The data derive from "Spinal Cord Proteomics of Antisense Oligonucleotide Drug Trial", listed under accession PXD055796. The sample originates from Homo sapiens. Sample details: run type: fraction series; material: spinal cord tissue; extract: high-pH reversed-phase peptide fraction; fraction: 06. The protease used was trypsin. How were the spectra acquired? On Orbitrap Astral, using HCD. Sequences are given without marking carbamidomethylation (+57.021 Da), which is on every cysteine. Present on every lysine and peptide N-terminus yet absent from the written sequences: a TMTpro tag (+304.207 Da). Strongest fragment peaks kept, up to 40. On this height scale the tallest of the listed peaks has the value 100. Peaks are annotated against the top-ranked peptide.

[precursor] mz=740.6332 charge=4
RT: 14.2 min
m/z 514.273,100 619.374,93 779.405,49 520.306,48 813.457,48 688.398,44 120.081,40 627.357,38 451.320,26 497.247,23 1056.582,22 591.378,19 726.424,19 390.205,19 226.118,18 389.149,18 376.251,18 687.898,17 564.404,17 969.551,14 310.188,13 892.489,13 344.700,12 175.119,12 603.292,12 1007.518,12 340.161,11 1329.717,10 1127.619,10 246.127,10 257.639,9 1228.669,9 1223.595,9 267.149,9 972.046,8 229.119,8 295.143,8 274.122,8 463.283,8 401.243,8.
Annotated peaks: y1 +R 175.119, y4 +PQN 514.273, y4^2+ 257.639, y5 +L 627.357, y6 +V 726.424, y7 +S 813.457, y9 +GV 969.551, y10 +S 1056.582, y11 +A 1127.619, y12 +T 1228.669, y13 +T 1329.717, b1 +A 376.251, b2 +S 463.283, b3 +G 520.306, b4 +V 619.374, b5 +C 779.405, b6 +I 892.489, b7 +D 1007.518, b9 +SE 1223.595, y4-17 497.247, a4 591.378, internal PQ 226.118, internal ID 229.119, internal CI-28 246.127, internal FF-28 267.149, internal CI 274.122, internal FF 295.143, internal PQN 340.161, internal CID 389.149, immonium F 120.081
Possible sequences:
- ASGVCIDSEFFLTTASGVSVLPQNR (confidence 0.99)
Modifications: only the fixed ones; Molecular formula: C123[13C]7H208N32[15N]2O42S; Intensity explained: 80%; Backbone bonds with an ion: 18 of 24; Taxon: Homo sapiens; Observed mass: 2958.504 Da; Residues whose order the peaks leave open: S8-E9, F10-L12, G17-V18, P22-N24